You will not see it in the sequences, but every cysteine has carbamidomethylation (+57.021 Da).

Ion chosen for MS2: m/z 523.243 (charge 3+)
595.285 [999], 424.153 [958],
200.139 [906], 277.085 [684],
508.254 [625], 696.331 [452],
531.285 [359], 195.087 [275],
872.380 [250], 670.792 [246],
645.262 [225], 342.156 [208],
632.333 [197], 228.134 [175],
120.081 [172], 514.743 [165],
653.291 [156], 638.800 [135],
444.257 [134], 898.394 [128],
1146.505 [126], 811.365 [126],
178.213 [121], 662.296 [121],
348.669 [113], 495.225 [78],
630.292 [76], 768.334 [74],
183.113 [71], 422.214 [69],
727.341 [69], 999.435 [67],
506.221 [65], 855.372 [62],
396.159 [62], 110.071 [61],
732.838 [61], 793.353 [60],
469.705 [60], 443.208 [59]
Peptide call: NLGHFTSDTSSRM[Oxidation]V - 0.99
PTMs: oxidation on M13 | Elemental formula: C64H102N20O24S | Theoretical neutral mass: 1566.7097 Da | Intensity explained: 66% | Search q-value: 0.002 | Peptide ends: one end was not made by the enzyme | Order not fixed by the main ion series: G3-H4, S11-V14
Fragment annotation:
- 110.071: imm H
- 120.081: imm F
- 195.087: int. GH
- 200.139: a2
- 228.134: b2
- 342.156: int. GHF
- 348.669: y6(2+)
- 422.214: b4
- 444.257: y4-CH4SO
- 508.254: y4
- 531.285: y5-CH4SO
- 595.285: y5
- 632.333: y6-CH4SO
- 638.800: y12-CH4SO(2+)
- 670.792: y12(2+)
- 696.331: y6
- 727.341: y13(2+)
- 793.353: y7-H2O
- 811.365: y7
- 855.372: b8-NH3
- 872.380: b8
- 898.394: y8
- 999.435: y9
- 1146.505: y10

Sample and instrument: Sample conditions: run type: standard; material: synthetic tryptic peptide pool. Peptides were fragmented with HCD and the spectra were recorded on Orbitrap Fusion ETD. Source: synthetic peptides.